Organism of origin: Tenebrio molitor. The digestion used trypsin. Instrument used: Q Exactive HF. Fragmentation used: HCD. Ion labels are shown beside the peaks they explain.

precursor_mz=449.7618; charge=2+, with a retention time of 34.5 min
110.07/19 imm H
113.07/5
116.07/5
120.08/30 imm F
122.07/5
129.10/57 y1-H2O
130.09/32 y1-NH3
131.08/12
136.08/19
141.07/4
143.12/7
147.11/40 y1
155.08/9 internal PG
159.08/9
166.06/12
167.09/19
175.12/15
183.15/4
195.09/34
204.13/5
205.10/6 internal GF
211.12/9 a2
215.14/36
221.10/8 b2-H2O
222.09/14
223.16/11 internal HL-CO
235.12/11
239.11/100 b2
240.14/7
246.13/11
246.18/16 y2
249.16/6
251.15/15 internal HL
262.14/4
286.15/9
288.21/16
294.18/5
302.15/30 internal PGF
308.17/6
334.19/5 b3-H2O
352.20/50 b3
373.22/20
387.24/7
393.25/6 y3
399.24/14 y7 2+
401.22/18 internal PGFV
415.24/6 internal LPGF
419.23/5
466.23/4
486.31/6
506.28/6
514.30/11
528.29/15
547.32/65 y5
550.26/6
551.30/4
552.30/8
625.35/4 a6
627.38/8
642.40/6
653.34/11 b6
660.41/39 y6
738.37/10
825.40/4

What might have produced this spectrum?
{"THLPGFVK": "99%"}

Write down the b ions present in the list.
b2, b3 and b6.

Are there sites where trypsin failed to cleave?
There are none.